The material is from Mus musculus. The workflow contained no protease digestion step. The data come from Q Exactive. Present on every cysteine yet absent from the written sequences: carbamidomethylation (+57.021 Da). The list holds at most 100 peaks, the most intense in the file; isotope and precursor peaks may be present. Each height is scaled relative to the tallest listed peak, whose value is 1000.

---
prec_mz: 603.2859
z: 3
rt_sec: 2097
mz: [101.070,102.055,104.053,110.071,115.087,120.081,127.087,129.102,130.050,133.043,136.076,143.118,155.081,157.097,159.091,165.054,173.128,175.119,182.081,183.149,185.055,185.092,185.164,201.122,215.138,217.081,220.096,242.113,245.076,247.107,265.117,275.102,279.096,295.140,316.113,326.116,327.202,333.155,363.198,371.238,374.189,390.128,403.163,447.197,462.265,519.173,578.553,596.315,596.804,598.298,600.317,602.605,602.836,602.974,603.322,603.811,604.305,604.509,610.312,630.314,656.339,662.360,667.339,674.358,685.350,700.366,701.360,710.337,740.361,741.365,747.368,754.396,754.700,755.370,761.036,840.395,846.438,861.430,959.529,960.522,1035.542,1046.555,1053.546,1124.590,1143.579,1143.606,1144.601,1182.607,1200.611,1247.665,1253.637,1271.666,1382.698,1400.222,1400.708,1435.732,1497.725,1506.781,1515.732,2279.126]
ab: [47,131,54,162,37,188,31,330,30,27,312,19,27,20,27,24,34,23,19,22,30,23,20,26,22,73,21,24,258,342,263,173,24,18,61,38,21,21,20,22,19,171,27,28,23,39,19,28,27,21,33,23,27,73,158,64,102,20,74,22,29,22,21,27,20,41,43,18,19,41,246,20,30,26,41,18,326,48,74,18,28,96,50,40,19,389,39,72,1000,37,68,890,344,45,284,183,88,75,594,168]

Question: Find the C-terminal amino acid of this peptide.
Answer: It is phenylalanine (F).

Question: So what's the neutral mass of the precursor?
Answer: 1806.836 Da, found by subtracting 1.00728 from the m/z and multiplying the difference by 3.

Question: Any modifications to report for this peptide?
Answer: Modifications to report: none.

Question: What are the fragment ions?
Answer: 326.12 y2 +CF, 610.31 y4 +RK, 747.37 y5 +H, 374.19 y5(2+), 846.44 y6 +V, 959.53 y7 +I, 1046.56 y8 +S, 1143.61 y9 +P, 1271.67 y11 +AG, 1400.71 y12 +E, 1515.73 y13 +D, 1182.61 y10-H2O, 1382.70 y12-H2O, 1497.73 y13-H2O, 275.10 b2-H2O, 390.13 b3-H2O, 519.17 b4-H2O, 102.06 a1, 265.12 a2, 127.09 int GP-CO, 155.08 int GP, 157.10 int PS-CO, 173.13 int SI-CO, 185.09 int PS, 201.12 int SI, 217.08 int DE-CO, 242.11 int GPS, 245.08 int DE, 279.10 int YD, 316.11 int DEA, 110.07 H immonium, 120.08 F immonium, 133.04 C(cam) immonium, 136.08 Y immonium, 1144.60 y9 iso1

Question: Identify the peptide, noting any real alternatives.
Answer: {"EYDEAGPSIVHRKCF": "firm, 99%"}

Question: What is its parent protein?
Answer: Actin, alpha skeletal muscle (Acta1, P68134), residues 363 to 377 (shared; other genes: 3).